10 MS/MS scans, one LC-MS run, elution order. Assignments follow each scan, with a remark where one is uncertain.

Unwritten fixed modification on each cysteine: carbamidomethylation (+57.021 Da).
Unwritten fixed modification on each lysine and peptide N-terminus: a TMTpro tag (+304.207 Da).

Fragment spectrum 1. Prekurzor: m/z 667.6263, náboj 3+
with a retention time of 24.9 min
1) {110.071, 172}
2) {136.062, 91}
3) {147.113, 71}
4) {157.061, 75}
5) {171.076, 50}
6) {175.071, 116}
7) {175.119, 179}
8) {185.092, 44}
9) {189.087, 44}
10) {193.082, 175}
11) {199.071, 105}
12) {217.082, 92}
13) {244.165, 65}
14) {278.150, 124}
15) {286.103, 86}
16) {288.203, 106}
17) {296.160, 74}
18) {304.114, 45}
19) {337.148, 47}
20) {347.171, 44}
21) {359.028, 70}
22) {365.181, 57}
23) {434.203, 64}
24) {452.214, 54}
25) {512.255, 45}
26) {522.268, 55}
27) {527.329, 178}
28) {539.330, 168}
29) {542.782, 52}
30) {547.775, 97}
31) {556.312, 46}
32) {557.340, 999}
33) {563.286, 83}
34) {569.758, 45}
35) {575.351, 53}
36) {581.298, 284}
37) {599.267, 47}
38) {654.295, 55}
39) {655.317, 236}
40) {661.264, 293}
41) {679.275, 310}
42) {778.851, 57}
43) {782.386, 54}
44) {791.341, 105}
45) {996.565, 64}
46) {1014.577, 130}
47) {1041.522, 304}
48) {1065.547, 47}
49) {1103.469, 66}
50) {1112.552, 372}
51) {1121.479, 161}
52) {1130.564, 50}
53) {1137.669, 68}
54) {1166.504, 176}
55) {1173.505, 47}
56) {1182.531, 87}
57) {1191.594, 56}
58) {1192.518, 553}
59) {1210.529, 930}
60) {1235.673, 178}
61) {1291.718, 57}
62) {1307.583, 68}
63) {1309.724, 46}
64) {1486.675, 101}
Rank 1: RRSS[+79.9663]S[+79.9663]TAPPTSSESS (very low) / RRS[+79.9663]S[+79.9663]STAPPTSSESS (very low) / RRS[+79.9663]SS[+79.9663]TAPPTSSESS (very low)
The doubt is over which residue is modified.
Annotated peaks under the best match:
175.07: y2-H2O
193.08: y2
278.15: int(PPT-H2O)
296.16: int(PPT)
304.11: y3-H2O
599.27: int(PPTSSE)
654.30: b8++
791.34: y8
1041.52: b6-H3PO4
1112.55: b7-H3PO4
1121.48: b6-H2O
1182.53: a7
1192.52: b7-H2O
1210.53: b7
1307.58: b8

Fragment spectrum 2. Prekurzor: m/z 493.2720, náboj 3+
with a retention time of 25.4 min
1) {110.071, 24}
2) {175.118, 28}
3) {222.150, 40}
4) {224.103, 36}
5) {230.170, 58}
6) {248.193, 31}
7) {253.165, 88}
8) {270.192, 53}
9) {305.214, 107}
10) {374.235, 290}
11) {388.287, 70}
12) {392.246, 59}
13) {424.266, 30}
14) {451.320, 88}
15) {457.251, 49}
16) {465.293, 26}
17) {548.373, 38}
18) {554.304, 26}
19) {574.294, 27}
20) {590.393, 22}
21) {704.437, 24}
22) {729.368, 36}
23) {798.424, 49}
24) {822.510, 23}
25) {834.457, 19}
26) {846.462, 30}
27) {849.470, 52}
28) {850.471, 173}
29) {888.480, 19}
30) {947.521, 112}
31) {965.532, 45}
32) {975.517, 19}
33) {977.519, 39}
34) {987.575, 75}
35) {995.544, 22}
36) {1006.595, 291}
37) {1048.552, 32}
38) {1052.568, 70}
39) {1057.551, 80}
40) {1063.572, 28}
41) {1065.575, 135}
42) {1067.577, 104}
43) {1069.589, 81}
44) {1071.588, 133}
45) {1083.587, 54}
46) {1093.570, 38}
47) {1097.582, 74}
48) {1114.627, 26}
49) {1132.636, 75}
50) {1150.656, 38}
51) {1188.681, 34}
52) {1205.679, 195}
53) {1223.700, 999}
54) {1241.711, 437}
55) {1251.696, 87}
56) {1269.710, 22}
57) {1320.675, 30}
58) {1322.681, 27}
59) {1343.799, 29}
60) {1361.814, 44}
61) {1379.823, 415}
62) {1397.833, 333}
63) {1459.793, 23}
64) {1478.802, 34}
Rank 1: S[+79.9663]PSTNRK (low) / SPS[+79.9663]TNRK (very low)
The doubt is over which residue is modified.
Annotated peaks under the best match:
305.21: intact tag
451.32: y1
590.39: y2-NH3
704.44: y3-NH3
822.51: y4
1006.60: y6

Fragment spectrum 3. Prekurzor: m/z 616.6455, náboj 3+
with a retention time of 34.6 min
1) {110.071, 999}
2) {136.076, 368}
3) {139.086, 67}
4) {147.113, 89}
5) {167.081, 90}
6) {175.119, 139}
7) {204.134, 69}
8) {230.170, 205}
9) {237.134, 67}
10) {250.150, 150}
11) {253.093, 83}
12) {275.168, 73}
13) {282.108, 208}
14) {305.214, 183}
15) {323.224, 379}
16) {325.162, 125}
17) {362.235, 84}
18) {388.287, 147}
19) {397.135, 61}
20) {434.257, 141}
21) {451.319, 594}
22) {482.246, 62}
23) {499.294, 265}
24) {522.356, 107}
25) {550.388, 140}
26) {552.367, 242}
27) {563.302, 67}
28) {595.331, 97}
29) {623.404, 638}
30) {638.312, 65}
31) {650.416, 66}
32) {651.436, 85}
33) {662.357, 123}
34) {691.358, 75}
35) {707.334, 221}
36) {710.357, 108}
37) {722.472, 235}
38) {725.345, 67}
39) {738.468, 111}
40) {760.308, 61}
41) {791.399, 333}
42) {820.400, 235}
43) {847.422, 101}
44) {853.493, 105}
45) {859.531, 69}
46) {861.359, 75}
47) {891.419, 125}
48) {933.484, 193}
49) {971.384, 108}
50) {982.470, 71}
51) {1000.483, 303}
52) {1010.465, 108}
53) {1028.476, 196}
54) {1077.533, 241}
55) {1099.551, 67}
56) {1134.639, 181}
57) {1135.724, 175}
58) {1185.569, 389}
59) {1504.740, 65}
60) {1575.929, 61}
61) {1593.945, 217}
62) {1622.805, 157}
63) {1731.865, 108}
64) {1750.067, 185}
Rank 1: MSDS[+79.9663]PSHVATK (low) / MSDSPS[+79.9663]HVATK (low)
The doubt is over which residue is modified.
Source protein: HEAT repeat containing 5B (Heatr5b, A0ABK0LGW6)
Annotated peaks under the best match:
110.07: imm. H
305.21: intact tag
451.32: y1
552.37: y2
623.40: y3
638.31: b3
707.33: b4-H3PO4
722.47: y4
859.53: y5
891.42: b6-H3PO4
971.38: b6-H2O
1028.48: b7-H3PO4

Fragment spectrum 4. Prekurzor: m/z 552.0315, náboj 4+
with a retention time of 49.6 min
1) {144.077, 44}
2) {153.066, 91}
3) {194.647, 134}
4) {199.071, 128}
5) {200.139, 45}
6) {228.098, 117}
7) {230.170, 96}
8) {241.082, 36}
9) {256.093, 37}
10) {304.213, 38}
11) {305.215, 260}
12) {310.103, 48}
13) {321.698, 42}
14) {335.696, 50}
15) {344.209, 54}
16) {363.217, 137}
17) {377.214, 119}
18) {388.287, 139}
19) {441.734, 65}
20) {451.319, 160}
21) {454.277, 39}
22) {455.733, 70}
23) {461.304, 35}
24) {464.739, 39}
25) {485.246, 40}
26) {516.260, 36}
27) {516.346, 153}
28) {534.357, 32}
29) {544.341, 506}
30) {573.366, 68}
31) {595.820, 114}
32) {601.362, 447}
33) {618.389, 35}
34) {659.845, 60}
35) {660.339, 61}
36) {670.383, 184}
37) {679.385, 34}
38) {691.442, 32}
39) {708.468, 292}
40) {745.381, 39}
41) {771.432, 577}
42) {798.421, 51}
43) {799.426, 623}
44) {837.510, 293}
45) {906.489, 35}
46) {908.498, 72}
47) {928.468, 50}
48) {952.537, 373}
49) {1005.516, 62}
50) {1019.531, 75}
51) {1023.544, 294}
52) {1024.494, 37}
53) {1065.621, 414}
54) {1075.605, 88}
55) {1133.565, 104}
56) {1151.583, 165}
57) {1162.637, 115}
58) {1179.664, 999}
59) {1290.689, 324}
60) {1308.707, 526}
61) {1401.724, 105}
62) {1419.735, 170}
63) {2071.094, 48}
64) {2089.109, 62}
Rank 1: none found

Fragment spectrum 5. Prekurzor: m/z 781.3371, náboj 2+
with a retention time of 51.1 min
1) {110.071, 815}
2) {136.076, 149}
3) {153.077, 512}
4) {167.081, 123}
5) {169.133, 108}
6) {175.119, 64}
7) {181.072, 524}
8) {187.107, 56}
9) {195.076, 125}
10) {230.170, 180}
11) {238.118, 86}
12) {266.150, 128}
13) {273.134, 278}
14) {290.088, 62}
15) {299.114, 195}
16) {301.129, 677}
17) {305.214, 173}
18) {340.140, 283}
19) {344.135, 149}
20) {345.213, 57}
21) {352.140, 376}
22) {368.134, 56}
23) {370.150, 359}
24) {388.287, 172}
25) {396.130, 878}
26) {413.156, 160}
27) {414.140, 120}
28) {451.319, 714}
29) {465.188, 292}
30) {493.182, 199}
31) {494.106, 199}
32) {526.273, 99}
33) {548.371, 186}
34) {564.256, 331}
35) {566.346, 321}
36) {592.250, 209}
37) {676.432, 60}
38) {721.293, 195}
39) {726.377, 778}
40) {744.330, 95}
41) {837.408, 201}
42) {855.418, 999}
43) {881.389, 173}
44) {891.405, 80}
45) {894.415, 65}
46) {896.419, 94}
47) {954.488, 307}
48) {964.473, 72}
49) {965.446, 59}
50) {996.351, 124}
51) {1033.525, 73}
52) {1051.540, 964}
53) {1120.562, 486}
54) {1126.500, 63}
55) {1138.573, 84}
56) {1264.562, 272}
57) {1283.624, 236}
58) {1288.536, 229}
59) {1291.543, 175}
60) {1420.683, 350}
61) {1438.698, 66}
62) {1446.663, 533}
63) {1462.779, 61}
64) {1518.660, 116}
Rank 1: unknown

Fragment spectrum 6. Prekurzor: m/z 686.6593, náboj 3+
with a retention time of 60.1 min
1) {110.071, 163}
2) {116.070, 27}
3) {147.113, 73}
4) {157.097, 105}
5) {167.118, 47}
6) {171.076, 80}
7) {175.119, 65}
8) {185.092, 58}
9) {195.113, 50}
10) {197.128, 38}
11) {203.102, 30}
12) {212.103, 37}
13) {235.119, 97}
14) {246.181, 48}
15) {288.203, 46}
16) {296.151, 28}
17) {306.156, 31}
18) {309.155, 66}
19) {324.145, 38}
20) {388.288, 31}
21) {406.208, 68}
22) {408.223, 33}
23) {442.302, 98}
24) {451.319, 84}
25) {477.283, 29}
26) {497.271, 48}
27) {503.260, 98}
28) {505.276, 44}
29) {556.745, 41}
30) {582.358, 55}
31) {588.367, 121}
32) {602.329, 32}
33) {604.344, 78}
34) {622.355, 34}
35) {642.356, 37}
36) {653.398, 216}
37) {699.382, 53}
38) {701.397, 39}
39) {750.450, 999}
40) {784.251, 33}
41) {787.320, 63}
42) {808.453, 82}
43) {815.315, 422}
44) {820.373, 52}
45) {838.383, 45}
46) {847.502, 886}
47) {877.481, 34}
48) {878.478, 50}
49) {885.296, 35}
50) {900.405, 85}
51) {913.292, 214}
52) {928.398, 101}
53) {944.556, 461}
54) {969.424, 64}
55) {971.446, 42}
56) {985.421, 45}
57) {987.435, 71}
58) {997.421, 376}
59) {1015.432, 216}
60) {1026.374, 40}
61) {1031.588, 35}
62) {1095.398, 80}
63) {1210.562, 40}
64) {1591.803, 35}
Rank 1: FSSSTEQSSAS[+79.9663]RLMR (very low) / FSSSTEQSS[+79.9663]ASRLMR (very low)
The doubt is over which residue is modified.
Annotated peaks under the best match:
175.12: y1
306.16: y2
820.37: b12++
900.41: y7
969.42: y8-H2O
987.44: y8

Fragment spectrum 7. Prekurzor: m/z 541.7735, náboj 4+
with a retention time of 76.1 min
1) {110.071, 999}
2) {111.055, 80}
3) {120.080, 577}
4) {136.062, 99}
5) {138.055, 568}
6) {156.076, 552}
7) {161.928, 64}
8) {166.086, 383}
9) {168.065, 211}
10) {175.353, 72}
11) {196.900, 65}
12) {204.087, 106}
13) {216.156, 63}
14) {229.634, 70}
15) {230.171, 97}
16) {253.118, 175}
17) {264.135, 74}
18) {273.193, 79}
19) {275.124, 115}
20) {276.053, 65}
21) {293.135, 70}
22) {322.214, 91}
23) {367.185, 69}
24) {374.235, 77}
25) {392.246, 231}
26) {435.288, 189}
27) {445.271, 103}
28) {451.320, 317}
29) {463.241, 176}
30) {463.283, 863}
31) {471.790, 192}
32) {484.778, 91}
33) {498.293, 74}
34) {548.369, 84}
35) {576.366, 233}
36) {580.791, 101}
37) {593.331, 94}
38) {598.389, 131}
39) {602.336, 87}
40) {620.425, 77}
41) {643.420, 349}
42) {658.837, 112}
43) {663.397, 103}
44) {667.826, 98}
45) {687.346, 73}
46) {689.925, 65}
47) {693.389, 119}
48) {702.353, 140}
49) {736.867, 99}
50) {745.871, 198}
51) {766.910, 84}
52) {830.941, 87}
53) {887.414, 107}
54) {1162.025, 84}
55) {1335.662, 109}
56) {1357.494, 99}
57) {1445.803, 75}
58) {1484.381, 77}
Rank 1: SALSSS[+79.9663]LRDLSEAGLHH (medium) / SALSS[+79.9663]SLRDLSEAGLHH (very low) / SALSSSLRDLS[+79.9663]EAGLHH (very low)
The doubt is over which residue is modified.
Source protein: IQ motif and Sec7 domain ArfGEF 1 (Iqsec1, A0A8L2R061)
Annotated peaks under the best match:
110.07: imm. H
156.08: y1
275.12: y2-H2O
293.14: y2
392.25: b1
435.29: a2
445.27: b2-H2O
463.24: y4
463.28: b2
548.37: a3
576.37: b3
602.34: b9-H3PO4++
658.84: y12-H3PO4++
663.40: b4
702.35: y13-H3PO4++
745.87: y14-H3PO4++
766.91: b12-H3PO4++
830.94: b14-H3PO4++

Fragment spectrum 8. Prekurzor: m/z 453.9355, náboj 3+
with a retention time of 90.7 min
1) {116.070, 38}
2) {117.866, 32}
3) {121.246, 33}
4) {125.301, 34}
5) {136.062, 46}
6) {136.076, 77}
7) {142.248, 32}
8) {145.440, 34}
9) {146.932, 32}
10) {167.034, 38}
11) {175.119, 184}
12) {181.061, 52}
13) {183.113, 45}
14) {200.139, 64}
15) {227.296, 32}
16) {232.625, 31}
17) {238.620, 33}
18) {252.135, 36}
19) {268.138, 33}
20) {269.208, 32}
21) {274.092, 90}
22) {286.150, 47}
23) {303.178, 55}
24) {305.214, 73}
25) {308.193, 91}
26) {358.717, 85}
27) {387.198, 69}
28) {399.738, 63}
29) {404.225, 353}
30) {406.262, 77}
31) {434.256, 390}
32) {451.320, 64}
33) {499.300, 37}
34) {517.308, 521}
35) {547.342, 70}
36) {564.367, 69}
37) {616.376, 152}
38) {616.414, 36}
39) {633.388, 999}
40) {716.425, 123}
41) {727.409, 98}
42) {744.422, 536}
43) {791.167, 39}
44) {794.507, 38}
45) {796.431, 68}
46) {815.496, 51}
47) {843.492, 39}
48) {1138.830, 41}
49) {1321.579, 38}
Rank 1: YYLVLTQR (fairly high)
Chemical formula: C58[13C]7H103N13[15N]2O16
Precursor error: -2.6 ppm
Source protein: Dynein regulatory complex protein 1 (Drc1, Q5XI65)
Annotated peaks:
136.08: imm. Y
175.12: y1
286.15: y2-NH3
303.18: y2
305.21: intact tag
387.20: y3-NH3
404.23: y3
499.30: y4-H2O
517.31: y4
616.38: y5
716.43: a3
744.42: b3
815.50: a4
843.49: b4

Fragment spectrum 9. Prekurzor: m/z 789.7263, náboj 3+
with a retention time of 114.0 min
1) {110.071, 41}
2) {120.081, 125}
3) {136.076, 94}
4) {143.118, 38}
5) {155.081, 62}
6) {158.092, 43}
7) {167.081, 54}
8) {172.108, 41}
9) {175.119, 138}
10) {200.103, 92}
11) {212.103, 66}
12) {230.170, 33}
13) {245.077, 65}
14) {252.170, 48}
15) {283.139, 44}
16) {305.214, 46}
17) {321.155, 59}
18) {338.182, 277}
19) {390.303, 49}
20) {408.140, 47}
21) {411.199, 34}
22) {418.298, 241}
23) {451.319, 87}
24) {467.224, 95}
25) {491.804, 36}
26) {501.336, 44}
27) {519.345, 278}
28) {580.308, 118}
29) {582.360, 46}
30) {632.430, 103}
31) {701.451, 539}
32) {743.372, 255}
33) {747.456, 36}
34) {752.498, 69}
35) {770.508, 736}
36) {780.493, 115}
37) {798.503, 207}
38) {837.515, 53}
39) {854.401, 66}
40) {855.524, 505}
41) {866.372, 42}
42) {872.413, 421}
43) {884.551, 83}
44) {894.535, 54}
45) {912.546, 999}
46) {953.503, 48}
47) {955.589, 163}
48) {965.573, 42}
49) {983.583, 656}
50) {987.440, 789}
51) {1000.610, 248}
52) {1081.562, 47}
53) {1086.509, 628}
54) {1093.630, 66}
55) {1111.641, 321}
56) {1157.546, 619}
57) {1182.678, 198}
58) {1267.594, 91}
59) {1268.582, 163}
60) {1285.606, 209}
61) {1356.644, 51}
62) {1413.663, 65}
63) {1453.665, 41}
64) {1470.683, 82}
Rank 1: unassigned

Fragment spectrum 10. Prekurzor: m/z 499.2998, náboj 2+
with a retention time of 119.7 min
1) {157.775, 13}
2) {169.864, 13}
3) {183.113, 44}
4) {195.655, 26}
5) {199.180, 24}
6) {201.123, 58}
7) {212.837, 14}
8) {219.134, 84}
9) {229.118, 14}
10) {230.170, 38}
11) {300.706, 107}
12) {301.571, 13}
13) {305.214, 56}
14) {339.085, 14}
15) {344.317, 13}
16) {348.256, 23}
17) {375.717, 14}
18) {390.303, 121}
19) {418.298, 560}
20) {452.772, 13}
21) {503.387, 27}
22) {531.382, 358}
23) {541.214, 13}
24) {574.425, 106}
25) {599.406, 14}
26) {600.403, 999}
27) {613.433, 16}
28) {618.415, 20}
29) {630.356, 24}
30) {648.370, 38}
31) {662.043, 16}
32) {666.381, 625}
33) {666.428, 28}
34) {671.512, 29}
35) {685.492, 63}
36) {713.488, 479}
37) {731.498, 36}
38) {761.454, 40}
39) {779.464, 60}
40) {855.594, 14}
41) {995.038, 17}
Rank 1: not identified

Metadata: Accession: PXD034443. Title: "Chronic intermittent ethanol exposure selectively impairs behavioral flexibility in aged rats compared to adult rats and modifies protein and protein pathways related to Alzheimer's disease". Sample source (organism): Rattus norvegicus. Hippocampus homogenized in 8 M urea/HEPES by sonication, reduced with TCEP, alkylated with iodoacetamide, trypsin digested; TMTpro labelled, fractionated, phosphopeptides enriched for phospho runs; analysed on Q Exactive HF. Experimental condition: material: hippocampus; time: young adult (8 weeks old at start); extract: phosphopeptide enrichment; tmt mix: ethanol gavage and water gavage rats; fraction: 3. The digestion used trypsin. The peptides were measured on Q Exactive HF.